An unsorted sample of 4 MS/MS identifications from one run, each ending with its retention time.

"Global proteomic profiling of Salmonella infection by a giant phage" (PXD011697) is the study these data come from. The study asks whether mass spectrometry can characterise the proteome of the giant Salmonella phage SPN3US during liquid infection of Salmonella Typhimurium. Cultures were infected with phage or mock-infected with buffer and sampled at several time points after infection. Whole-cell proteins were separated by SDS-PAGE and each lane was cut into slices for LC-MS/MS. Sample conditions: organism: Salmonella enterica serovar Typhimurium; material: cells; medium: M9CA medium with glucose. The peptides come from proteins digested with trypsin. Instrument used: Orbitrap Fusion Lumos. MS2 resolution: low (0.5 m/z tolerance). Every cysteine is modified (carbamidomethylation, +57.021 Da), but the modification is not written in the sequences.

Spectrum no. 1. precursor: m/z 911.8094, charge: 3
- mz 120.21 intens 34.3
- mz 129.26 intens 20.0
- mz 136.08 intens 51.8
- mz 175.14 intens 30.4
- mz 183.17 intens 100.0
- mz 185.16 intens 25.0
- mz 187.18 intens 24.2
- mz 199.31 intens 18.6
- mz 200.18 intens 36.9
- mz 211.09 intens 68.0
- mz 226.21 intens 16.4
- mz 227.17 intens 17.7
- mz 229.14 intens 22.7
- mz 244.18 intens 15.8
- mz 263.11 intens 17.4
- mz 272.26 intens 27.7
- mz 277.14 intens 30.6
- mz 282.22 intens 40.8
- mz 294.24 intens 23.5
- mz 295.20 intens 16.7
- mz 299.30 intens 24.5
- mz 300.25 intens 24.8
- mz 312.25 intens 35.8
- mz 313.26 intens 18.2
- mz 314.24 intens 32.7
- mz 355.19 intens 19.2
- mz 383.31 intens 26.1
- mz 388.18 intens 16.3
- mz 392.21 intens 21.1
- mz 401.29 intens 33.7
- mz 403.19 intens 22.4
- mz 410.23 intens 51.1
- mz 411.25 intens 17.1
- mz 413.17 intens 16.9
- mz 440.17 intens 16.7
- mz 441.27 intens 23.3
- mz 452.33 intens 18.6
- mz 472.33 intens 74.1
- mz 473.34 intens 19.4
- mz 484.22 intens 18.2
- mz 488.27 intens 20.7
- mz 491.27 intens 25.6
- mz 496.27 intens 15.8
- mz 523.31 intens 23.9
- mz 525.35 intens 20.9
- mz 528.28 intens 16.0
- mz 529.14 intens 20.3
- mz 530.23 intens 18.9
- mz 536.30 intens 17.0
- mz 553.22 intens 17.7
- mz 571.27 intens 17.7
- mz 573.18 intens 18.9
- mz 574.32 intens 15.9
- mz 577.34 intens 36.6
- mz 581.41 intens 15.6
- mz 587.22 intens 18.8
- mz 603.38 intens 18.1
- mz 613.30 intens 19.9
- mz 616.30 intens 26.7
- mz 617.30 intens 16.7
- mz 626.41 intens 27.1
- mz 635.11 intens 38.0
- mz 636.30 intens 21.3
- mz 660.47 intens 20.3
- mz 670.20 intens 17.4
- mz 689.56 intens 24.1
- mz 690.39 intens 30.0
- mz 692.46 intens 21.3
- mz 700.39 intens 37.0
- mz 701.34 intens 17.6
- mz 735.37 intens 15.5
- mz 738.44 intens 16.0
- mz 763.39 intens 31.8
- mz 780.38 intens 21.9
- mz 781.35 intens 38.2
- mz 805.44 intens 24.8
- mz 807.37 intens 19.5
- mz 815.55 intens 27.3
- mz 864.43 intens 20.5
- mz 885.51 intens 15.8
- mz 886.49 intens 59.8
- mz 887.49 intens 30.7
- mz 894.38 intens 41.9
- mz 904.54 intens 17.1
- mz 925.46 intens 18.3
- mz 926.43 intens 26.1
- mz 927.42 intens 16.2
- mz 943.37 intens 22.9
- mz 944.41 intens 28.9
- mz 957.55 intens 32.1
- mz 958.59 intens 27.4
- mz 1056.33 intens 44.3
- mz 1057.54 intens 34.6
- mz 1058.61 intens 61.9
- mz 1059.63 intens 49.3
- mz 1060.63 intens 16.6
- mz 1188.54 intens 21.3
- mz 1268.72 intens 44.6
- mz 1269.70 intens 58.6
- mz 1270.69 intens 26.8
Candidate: QVEM(ox)EFYLPIAQPLTAGELDALIR
Assignment confidence: high, 99%
Marked peaks: {"Imm-F": 120.21, "Imm-Y": 136.08, "y1": 175.14, "a2": 200.18, "b2-NH3": 211.09, "y5^2+": 294.24, "y3-H2O": 383.31, "y3": 401.29, "y4": 472.33, "y4 13C": 473.34, "y5": 587.22, "y12^2+": 635.11, "y6": 700.39, "y6 13C": 701.34, "b6": 780.38, "y8": 886.49, "y8 13C": 887.49, "b7": 943.37, "y9": 957.55, "b8": 1056.33, "y10": 1058.61, "y10 13C": 1059.63, "y12": 1268.72}
Eluted at 114.2 min

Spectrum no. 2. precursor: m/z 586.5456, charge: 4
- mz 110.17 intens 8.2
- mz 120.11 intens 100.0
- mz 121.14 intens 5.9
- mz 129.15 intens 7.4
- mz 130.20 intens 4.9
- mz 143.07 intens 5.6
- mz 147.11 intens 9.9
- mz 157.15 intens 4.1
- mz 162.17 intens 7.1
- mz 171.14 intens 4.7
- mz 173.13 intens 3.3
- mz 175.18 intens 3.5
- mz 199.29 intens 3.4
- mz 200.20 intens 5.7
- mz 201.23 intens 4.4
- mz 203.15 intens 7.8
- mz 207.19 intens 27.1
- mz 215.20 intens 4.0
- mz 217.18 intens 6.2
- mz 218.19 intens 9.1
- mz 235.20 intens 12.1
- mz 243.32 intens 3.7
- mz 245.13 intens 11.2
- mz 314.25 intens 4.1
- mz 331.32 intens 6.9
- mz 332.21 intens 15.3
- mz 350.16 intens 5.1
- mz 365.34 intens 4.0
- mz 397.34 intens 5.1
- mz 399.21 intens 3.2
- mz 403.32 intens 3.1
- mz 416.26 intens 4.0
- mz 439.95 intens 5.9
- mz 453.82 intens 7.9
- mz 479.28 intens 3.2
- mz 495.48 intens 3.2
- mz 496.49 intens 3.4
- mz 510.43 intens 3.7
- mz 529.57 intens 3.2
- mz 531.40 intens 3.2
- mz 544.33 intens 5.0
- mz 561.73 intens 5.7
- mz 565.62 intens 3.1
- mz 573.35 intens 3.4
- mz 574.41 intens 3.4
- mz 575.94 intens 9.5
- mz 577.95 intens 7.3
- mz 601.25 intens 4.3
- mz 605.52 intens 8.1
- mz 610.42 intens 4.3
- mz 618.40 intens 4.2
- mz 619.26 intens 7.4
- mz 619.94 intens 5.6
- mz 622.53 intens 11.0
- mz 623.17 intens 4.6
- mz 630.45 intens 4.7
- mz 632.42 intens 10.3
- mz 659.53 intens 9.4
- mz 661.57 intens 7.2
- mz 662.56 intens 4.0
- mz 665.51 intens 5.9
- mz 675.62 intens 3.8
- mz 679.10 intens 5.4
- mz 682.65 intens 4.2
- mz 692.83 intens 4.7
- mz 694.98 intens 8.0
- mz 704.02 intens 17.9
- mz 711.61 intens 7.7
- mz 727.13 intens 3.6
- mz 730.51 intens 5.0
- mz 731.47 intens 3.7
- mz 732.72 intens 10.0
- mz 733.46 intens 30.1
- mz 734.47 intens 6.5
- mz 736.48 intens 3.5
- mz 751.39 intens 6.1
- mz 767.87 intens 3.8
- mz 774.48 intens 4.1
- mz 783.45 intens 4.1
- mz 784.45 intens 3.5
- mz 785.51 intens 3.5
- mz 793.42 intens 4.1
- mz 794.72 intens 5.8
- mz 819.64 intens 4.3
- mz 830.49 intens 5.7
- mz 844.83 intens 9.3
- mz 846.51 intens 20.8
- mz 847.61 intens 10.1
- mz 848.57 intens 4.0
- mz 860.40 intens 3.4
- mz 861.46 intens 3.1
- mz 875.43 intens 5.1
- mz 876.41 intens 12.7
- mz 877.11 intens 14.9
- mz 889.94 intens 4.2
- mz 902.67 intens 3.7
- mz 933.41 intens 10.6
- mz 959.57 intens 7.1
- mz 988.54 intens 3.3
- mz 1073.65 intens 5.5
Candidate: FSDEIGGHLM(ox)SGHIITTAEIAK
Assignment confidence: high, 99%
Marked peaks: {"Imm-H": 110.17, "Imm-F": 120.11, "y1-H2O": 129.15, "y1": 147.11, "y2-H2O": 200.20, "a2": 207.19, "b2-H2O": 217.18, "y2": 218.19, "b2": 235.20, "y3-NH3": 314.25, "y3": 331.32, "b3-H2O": 332.21, "b3": 350.16, "b4": 479.28, "y5": 531.40, "y18^3+": 622.53, "y6": 632.42, "b13^2+": 692.83, "y20^3+": 704.02, "y7": 733.46, "y7 13C": 734.47, "y8": 846.51, "y8 13C": 847.61, "y17^2+": 876.41, "y18^2+ or b18-H2O^2+": 933.41, "y9": 959.57}
Eluted at 65.2 min

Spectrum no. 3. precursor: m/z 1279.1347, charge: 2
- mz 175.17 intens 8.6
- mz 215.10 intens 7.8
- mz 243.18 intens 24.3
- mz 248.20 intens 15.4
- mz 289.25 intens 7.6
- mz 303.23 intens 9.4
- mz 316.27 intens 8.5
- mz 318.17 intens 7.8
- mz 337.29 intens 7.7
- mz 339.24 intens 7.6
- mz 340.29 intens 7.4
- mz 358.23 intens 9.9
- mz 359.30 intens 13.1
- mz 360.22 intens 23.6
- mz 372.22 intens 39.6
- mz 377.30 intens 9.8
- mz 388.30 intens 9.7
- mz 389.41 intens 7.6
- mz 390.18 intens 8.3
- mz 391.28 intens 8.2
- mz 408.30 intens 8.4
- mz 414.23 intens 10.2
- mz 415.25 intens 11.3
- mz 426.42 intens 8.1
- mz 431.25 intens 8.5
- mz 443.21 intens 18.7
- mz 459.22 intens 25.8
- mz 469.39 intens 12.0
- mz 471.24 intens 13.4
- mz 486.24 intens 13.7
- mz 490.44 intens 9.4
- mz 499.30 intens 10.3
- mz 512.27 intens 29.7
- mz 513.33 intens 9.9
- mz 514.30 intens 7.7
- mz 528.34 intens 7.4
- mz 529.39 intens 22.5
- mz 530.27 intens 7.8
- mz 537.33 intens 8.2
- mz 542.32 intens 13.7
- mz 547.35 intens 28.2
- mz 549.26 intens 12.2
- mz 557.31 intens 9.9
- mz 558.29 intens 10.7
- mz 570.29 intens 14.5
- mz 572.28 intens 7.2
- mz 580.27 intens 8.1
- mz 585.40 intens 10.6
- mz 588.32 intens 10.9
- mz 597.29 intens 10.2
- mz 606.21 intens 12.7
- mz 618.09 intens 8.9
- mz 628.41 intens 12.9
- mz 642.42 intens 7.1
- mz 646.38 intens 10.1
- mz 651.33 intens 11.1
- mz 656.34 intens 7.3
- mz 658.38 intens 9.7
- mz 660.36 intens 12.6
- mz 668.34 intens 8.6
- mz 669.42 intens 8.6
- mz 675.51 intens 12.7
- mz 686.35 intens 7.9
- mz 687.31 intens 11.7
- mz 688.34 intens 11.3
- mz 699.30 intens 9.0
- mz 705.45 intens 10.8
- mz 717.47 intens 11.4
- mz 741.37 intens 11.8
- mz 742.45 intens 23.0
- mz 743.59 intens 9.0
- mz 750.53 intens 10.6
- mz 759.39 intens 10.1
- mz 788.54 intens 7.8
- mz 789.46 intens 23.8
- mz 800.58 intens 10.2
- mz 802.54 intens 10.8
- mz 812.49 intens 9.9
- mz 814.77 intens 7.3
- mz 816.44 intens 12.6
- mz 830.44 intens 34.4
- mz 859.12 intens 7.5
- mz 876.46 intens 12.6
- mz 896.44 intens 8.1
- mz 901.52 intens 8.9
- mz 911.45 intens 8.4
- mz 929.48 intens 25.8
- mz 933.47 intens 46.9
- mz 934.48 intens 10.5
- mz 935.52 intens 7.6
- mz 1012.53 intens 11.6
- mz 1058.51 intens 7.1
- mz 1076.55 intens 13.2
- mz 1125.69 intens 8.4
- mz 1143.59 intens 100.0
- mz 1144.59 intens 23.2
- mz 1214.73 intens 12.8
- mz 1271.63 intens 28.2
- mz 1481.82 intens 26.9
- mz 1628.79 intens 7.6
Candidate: LEEVGCAAVM(ox)PLGAPIGSNQGLETK
Assignment confidence: high, 99%
Marked peaks: {"a2": 215.10, "b2": 243.18, "y2": 248.20, "y3-NH3": 360.22, "b3": 372.22, "y3": 377.30, "a4": 443.21, "b4": 471.24, "y4": 490.44, "b5": 528.34, "y5": 547.35, "y6-NH3": 658.38, "a6": 660.36, "y6": 675.51, "b6": 688.34, "b7-H2O": 741.37, "b7": 759.39, "y7": 789.46, "b8-H2O": 812.49, "b8": 830.44, "y8": 876.46, "a9": 901.52, "b9-H2O": 911.45, "b9": 929.48, "y9": 933.47, "y9 13C": 934.48, "b10-H2O": 1058.51, "b10": 1076.55, "y11": 1143.59, "y11 13C": 1144.59, "y12": 1214.73, "y13": 1271.63, "y15": 1481.82, "y16": 1628.79}
Eluted at 69.0 min

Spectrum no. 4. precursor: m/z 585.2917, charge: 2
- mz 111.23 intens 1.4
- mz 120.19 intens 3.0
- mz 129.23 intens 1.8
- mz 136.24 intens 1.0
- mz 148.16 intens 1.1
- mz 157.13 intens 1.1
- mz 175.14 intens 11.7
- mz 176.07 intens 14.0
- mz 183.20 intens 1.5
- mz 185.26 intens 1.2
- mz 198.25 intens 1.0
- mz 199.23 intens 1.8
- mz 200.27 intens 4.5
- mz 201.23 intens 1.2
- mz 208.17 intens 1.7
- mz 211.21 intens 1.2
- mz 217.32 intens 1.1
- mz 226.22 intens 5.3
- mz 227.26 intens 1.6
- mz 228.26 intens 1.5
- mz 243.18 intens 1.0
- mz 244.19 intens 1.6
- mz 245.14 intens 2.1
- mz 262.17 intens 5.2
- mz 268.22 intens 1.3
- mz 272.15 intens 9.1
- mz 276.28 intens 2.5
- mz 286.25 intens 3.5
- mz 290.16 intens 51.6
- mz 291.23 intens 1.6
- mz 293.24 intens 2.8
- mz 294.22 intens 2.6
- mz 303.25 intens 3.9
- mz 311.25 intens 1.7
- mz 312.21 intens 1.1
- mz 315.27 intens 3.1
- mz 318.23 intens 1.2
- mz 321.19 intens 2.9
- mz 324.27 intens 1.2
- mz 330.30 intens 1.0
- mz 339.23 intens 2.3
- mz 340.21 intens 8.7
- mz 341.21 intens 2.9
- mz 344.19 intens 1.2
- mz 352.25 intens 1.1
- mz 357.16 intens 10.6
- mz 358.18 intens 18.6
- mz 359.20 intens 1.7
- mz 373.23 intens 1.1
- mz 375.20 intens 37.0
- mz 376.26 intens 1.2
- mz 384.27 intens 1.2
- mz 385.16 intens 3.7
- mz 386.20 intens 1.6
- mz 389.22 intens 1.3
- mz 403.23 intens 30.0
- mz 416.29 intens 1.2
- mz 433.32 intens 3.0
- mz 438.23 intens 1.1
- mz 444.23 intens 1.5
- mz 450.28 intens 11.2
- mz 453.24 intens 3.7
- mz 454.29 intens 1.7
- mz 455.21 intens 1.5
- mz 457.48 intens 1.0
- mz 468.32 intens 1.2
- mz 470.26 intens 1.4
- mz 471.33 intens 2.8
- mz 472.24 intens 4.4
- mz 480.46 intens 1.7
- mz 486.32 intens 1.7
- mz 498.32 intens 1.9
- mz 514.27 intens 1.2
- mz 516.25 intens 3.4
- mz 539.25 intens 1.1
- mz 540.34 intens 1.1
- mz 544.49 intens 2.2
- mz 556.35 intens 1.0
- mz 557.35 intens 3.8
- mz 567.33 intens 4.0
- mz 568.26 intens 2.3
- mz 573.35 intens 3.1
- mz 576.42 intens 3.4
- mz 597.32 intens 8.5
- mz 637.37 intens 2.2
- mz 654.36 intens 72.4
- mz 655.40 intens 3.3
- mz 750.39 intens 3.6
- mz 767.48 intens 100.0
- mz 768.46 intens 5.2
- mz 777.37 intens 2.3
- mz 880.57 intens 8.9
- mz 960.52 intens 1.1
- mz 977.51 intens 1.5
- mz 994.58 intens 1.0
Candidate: (ac)-M(ox)NVLGFFQR
Assignment confidence: high, 99%
Marked peaks: {"Imm-F": 120.19, "y1": 175.14, "y2": 303.25, "a3": 375.20, "b3-H2O": 385.16, "b3": 403.23, "y3-NH3": 433.32, "y3": 450.28, "b4": 516.25, "b5": 573.35, "precursor-H2O^2+": 576.42, "y4": 597.32, "y5-NH3": 637.37, "y5": 654.36, "y5 13C": 655.40, "y6-NH3": 750.39, "y6": 767.48, "y6 13C": 768.46}
Eluted at 94.0 min